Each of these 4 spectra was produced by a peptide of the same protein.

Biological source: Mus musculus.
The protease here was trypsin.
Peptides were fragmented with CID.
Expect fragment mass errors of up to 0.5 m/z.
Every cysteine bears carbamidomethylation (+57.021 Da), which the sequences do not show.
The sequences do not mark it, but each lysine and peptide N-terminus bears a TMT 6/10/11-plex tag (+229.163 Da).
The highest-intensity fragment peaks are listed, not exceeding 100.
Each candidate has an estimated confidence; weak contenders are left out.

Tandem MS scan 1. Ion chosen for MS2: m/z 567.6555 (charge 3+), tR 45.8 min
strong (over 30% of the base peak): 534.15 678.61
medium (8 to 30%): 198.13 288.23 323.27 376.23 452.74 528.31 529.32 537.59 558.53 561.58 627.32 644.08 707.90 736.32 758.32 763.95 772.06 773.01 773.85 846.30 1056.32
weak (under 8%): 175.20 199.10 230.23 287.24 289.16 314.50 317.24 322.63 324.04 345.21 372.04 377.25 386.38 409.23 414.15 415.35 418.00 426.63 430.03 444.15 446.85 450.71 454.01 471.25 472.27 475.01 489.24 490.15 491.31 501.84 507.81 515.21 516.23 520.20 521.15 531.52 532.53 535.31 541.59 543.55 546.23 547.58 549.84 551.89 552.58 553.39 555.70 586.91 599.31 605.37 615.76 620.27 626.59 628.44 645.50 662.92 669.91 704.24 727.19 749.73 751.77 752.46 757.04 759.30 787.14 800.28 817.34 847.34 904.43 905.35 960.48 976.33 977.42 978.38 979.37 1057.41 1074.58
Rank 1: GPSGVPCGDIKR
How sure: 0.99
Fragment assignments: {"y1": 175.20, "b1": 287.24, "y3^2": 323.27, "b4": 528.31, "y2": 532.53, "y7^2": 537.59, "parent-18^3": 561.58, "b5": 627.32, "y3": 645.50, "y11^2": 707.90, "b11^2": 763.95, "b9": 1056.32, "b9 isotope": 1057.41, "y7": 1074.58}

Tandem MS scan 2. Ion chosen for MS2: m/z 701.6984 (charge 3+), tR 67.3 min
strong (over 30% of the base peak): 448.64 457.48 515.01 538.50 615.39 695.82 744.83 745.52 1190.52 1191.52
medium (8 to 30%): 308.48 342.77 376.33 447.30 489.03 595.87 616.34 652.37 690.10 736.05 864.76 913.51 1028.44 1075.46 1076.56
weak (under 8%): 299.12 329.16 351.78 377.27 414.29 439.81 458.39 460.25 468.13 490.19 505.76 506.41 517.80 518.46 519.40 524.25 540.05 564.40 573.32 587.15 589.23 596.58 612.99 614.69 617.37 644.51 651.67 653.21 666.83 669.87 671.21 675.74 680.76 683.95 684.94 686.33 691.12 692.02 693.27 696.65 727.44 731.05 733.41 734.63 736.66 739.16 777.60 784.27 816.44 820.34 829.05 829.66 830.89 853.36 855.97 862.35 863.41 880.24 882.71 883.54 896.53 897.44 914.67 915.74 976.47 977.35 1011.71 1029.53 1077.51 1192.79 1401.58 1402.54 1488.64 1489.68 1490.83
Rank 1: TELCENVDPNSPAAK
How sure: 0.99
Fragment assignments: {"y4^2": 308.48, "y5^2": 351.78, "y1": 376.33, "y1 isotope": 377.27, "y2": 447.30, "y7^2": 457.48, "b2": 460.25, "b6^2": 489.03, "y8^2": 515.01, "y3": 518.46, "y3 isotope": 519.40, "b7^2": 538.50, "y9^2": 564.40, "b3": 573.32, "b8^2": 595.87, "y4": 615.39, "y4 isotope": 616.34, "parent-18^3": 695.82, "b4": 733.41, "b11-18^2": 736.05, "b11^2": 744.83, "y6": 816.44, "b13^2": 829.05, "b5": 862.35, "b5 isotope": 863.41, "b14^2": 864.76, "y7-17": 896.53, "y7-17 isotope": 897.44, "y7": 913.51, "y7 isotope": 914.67, "b6": 976.47, "b6 isotope": 977.35, "y8": 1028.44, "y8 isotope": 1029.53, "b7": 1075.46, "b7 isotope": 1076.56, "b8": 1190.52, "b8 isotope": 1191.52, "b10": 1401.58, "b10 isotope": 1402.54, "b11": 1488.64, "b11 isotope": 1489.68}

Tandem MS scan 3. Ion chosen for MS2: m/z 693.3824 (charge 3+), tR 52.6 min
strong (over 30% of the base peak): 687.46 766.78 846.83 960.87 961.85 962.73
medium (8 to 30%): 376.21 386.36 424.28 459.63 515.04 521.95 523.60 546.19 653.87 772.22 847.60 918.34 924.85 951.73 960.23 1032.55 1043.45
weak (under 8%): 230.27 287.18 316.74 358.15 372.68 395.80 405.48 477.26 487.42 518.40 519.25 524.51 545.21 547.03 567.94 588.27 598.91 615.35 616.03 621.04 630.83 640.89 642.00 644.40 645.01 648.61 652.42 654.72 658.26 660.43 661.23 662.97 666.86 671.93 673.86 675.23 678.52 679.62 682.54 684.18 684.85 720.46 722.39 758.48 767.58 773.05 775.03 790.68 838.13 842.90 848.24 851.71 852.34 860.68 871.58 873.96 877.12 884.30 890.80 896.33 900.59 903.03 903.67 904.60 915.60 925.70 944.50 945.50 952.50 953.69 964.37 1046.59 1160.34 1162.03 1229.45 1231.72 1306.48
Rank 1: GVCPEMEQAGGKK
How sure: 0.99
Fragment assignments: {"b1": 287.18, "y1": 376.21, "b2": 386.36, "y4^2": 424.28, "y5^2": 459.63, "y6^2": 523.60, "b3": 546.19, "b3 isotope": 547.03, "y7^2": 588.27, "y8^2": 653.87, "parent-18^3": 687.46, "y10^2": 766.78, "b5": 772.22, "b5 isotope": 773.05, "y3": 790.68, "y11^2": 846.83, "y5-18": 900.59, "y5": 918.34, "b7": 1032.55, "y6": 1046.59, "b8": 1160.34}

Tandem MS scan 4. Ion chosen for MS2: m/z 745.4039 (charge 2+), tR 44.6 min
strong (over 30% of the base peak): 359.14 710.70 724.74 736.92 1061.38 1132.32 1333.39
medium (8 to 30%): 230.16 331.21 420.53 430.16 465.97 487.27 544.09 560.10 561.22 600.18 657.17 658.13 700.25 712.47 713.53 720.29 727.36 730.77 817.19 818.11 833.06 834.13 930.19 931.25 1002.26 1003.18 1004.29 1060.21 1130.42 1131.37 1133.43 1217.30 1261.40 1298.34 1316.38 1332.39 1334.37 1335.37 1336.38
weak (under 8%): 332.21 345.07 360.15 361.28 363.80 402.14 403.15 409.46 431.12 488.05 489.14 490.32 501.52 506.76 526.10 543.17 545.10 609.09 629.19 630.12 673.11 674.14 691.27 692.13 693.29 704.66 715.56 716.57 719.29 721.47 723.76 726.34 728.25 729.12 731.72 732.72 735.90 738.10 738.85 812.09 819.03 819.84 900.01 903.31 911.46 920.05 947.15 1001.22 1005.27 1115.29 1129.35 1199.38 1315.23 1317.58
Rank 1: EAGGLCIAQSVR
How sure: 0.99
Fragment assignments: {"a1": 331.21, "b1": 359.14, "b1 isotope": 360.15, "a2": 402.14, "b2": 430.16, "b2 isotope": 431.12, "b3": 487.27, "y4": 489.14, "b4-18": 526.10, "y5-17": 543.17, "b4": 544.09, "b4 isotope": 545.10, "y5": 560.10, "a5": 629.19, "b5": 657.17, "b6": 817.19, "y7": 833.06, "b7": 930.19, "y10": 1060.21, "b9": 1129.35, "y11": 1131.37, "b10-17": 1199.38}

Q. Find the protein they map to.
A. Metabotropic glutamate receptor 7 (Grm7, Q68ED2).

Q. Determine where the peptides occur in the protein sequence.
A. GPSGVPCGDIKR (61-72), EAGGLCIAQSVR (244-255), GVCPEMEQAGGKK (435-447), TELCENVDPNSPAAK (890-904).

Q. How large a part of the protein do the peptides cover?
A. 52 of 915 residues; coverage 6%.